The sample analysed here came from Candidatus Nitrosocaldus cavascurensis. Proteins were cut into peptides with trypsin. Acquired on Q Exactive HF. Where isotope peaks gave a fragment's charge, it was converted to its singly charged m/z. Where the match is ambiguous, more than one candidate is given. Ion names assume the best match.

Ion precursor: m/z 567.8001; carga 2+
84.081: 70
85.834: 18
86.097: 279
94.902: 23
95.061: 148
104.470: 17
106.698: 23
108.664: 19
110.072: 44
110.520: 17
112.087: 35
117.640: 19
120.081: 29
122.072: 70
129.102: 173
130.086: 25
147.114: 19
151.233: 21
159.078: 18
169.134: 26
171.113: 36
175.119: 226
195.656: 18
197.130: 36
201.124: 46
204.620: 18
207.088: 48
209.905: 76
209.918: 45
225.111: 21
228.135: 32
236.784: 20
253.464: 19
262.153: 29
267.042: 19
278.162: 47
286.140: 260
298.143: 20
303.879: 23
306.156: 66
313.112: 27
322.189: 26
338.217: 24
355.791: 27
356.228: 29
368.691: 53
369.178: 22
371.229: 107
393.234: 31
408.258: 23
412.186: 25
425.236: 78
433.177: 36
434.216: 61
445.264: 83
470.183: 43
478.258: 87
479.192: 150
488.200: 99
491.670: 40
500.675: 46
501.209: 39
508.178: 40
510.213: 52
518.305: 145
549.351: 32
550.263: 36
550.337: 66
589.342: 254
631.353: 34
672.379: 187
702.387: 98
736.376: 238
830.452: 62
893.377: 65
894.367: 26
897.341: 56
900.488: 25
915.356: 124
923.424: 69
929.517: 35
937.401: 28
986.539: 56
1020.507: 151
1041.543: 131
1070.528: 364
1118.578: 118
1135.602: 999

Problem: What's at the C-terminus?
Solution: Residue: arginine (R).

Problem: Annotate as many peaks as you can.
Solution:
y1 +R: 175.119
y5: 518.305
y6 +A: 589.342
y7 +M(ox): 736.376
y7^2: 368.691
y8^2 +I: 425.236
b2 +LG: 171.113
b3 +D: 286.140
y7-CH4SO: 672.379
y8-CH4SO^2: 393.234
y9-CH4SO: 900.488
internal-GDIM(ox): 433.177
immonium K-NH3: 84.081
immonium L/I: 86.097
immonium R-NH3: 112.087

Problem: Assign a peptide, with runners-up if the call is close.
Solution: LGDIM(ox)AGASKR
Certainty: confident
Alternatives: -

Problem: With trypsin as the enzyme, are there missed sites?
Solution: Uncut after K10; total 1.

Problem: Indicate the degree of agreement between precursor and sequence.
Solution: That is an error of -0.6 ppm, since the calculated m/z is 567.8004.